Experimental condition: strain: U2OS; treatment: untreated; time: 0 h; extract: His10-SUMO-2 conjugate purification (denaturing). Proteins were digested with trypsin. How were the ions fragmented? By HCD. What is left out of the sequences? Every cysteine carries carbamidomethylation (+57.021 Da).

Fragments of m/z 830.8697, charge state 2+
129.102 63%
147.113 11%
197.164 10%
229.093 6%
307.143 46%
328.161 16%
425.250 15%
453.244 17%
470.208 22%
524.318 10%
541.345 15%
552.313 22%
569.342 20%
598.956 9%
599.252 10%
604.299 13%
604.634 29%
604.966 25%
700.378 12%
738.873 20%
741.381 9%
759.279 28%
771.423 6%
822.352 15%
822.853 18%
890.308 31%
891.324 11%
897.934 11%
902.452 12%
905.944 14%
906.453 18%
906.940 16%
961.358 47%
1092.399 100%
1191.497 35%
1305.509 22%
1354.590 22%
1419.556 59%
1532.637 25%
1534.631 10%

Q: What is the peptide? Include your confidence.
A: KINNVMAMCEYCK, probability 99%

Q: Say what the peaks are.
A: 129.102 is y1-H2O, 147.113 is y1, 229.093 is int(NN), 307.143 is y2, 328.161 is int(NNV), 453.244 is b4-NH3, 470.208 is y3, 541.345 is a5, 552.313 is b5-NH3, 569.342 is b5, 599.252 is y4, 700.378 is b6, 759.279 is y5, 771.423 is b7, 822.352 is p-NH3++, 822.853 is p-NH3++ isotope, 890.308 is y6, 902.452 is b8, 961.358 is y7, 1092.399 is y8, 1305.509 is y10, 1354.590 is b11, 1419.556 is y11, 1532.637 is y12

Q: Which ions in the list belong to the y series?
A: y1, y2, y3, y4, y5, y6, y7, y8, y10, y11 and y12.

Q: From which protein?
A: Zinc finger MYM-type protein 4 (ZMYM4, Q5VZL5), residues 721 to 733.